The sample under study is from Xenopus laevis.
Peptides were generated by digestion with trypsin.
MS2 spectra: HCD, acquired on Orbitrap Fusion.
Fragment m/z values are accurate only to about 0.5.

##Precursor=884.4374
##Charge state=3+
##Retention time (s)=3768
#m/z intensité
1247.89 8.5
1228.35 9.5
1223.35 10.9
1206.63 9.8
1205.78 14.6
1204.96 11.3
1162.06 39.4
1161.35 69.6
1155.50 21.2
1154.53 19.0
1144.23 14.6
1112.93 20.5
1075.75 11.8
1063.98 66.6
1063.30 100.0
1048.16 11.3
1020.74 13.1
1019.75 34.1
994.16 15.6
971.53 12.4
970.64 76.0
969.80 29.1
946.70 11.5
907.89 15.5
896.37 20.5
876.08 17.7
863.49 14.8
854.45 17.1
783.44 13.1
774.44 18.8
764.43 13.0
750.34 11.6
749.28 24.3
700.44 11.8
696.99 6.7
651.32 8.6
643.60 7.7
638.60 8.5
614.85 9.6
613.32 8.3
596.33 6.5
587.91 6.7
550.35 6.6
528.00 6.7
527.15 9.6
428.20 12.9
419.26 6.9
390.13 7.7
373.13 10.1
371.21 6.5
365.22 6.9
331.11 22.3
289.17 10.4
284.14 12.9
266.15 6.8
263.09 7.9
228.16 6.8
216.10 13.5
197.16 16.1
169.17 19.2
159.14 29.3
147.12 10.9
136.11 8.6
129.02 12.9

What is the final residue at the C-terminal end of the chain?
Lysine, i.e. K.

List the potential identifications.
  TGGDPVSVFTYEIRPGAEEQTQAAK | 0.99

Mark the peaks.
y1-H2O at 129.02, imm(Y) at 136.11, y1 at 147.12, b2 at 159.14, b3 at 216.10, y3 at 289.17, b4 at 331.11, b5 at 428.20, b6 at 527.15, b7-H2O at 596.33, y12 2+ at 643.60, y14 2+ at 764.43, y16 2+ at 896.37, y17 2+ at 969.80, y18 2+ at 1019.75, y19 2+ at 1063.30, y20 2+ at 1112.93, y21 2+ at 1161.35